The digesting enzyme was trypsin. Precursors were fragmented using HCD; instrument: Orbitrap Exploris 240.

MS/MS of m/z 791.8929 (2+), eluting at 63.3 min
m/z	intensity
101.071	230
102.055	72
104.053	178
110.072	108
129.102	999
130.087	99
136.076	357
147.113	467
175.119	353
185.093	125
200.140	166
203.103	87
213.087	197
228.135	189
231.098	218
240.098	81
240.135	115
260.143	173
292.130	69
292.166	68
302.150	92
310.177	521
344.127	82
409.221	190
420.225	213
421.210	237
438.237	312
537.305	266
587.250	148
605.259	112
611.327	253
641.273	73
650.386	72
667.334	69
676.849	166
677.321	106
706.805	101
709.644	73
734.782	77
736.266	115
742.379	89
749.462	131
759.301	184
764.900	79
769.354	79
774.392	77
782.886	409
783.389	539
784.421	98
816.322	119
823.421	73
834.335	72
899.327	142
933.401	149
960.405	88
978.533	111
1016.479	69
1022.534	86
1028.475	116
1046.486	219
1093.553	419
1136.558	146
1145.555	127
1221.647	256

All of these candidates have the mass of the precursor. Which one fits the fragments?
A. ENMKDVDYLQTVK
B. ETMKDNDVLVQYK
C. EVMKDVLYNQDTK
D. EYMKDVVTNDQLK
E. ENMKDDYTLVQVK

B, sequence ETMKDNDVLVQYK. Matching b and y ions: 1 for A, 17 for B, 1 for C, 2 for D and 1 for E.

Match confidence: 0.99
Assignments: 101.071 Q immonium | 102.055 a1 | 104.053 M immonium | 129.102 y1-H2O | 130.087 y1-NH3 | 136.076 Y immonium | 147.113 y1 | 200.140 VQ-CO internal | 203.103 a2 | 213.087 b2-H2O | 228.135 VQ internal | 231.098 b2 | 260.143 MK internal | 292.130 QY internal | 292.166 y2-H2O | 310.177 y2 | 344.127 b3-H2O | 420.225 y3-H2O | 421.210 y3-NH3 | 438.237 y3 | 537.305 y4 | 587.250 b5-H2O | 605.259 b5 | 611.327 y10²⁺ | 650.386 y5 | 676.849 y11²⁺ | 749.462 y6 | 782.886 prec-H2O²⁺ | 783.389 prec-NH3²⁺ | 816.322 b7-H2O | 834.335 b7 | 933.401 b8 | 978.533 y8 | 1028.475 b9-H2O | 1046.486 b9 | 1093.553 y9 | 1145.555 b10 | 1221.647 y10